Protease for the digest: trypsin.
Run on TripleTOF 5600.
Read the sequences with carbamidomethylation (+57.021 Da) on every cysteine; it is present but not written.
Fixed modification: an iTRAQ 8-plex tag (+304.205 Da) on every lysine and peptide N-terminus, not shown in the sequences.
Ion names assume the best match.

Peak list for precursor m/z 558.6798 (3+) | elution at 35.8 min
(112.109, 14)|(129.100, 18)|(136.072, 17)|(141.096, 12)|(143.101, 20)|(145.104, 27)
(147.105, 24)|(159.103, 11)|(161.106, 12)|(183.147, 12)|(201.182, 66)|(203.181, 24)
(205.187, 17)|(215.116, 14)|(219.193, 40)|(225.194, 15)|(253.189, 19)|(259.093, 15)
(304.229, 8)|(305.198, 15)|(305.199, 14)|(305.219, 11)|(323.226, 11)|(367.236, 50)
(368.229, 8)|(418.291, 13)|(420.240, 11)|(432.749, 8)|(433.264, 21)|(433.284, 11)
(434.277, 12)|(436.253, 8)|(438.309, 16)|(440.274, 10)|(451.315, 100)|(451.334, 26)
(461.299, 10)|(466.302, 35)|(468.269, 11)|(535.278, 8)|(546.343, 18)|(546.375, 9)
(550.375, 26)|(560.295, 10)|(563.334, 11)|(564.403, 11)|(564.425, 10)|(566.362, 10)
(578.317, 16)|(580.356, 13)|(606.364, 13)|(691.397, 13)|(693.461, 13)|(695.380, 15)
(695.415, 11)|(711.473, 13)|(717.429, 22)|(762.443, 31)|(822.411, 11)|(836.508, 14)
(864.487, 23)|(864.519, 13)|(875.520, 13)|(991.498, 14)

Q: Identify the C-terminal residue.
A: Lysine [K].

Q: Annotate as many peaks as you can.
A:
y(1)	451.315
y(2)	564.403
y(3)	711.473
y(5)++	434.277
b(1)	433.264
b(5)	864.487
y(3)-H2O	693.461

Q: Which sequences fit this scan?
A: QIFNGVFLK
Assignment confidence: very strong

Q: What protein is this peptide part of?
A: 60S ribosomal protein (Ahy_B04g073624, A0A444ZQS8), residues 124 to 132 (shared; other genes: 5).